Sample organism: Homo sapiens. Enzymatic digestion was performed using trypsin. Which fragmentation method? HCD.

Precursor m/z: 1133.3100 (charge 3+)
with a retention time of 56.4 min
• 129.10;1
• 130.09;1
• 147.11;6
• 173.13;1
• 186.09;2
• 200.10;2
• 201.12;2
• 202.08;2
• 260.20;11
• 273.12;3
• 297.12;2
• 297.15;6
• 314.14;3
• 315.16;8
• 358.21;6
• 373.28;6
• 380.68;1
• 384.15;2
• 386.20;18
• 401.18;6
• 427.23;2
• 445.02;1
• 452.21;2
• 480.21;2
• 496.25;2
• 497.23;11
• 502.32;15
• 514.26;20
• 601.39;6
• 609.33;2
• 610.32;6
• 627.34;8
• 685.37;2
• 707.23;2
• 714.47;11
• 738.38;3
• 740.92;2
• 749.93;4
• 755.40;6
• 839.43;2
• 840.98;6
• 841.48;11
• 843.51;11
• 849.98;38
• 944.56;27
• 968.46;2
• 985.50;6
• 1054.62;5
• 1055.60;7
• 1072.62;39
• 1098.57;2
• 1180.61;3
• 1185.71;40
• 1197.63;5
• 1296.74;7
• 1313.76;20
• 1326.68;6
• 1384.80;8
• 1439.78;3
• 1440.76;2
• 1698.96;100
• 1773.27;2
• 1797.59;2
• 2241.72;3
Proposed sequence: TQEAIIQIMKMRKKISNAQLQTELVEILK
Confidence in the match: 0.99
Next best: none
Modified residues: none; Calculated mass: 3396.9201 Da; Precursor error: -3.5 ppm; Intensity explained: 80%; Source protein: Cullin-5 (CUL5, Q93034); Taxon: Homo sapiens; Precursor neutral mass: 3396.908 Da; Order not shown by the fragments: T1-K14, I15-S16
Ion assignments:
147.11  y1 +K
260.20  y2 +L
373.28  y3 +I
502.32  y4 +E
601.39  y5 +V
714.47  y6 +L
843.51  y7 +E
944.56  y8 +T
1072.62  y9 +Q
1185.71  y10 +L
1313.76  y11 +Q
1384.80  y12 +A
749.93  y13^2 +N
1698.96  y15 +IS
849.98  y15^2
129.10  y1-18
130.09  y1-17
1054.62  y9-18
1055.60  y9-17
1296.74  y11-17
740.92  y13-18^2
840.98  y15-18^2
841.48  b14-18^2
1439.78  b25-18^2
173.13  IS-28 internal
186.09  NA internal
200.10  AQ internal
201.12  IS internal
202.08  SN internal
273.12  SNA internal
297.15  ISN-18 internal
314.14  NAQ internal
315.16  ISN internal
386.20  ISNA internal
401.18  SNAQ internal
427.23  NAQL internal